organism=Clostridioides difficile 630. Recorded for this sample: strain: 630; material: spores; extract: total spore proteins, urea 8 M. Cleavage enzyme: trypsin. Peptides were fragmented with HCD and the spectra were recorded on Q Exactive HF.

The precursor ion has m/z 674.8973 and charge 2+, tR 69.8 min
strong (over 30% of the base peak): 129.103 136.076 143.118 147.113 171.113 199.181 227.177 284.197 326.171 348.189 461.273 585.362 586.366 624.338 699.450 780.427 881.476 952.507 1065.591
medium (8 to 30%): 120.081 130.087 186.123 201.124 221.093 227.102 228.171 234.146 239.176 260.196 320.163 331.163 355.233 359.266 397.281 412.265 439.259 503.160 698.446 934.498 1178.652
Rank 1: AVILATGVYLNSK - high, 99%
Mods: none
Theoretical neutral mass: 1347.7762 Da
Precursor error: +2.8 ppm
Bond coverage: 10 of 12
From protein: tRNA uridine 5-carboxymethylaminomethyl modification enzyme MnmG (mnmG, Q181S8)
Location: 152-164
Species: Clostridioides difficile
Neutral mass: 1347.780 Da
Peak annotations: 129.103 is y1-H2O, 130.087 is y1-NH3, 136.076 is imm(Y), 143.118 is a2, 147.113 is y1, 171.113 is b2, 199.181 is internal-IL-CO, 227.177 is internal-IL, 234.146 is y2, 284.197 is b3, 320.163 is internal-GVY, 331.163 is y3-NH3, 348.189 is y3, 397.281 is b4, 461.273 is y4, 624.338 is y5, 780.427 is y7, 881.476 is y8, 934.498 is y9-H2O, 952.507 is y9, 1065.591 is y10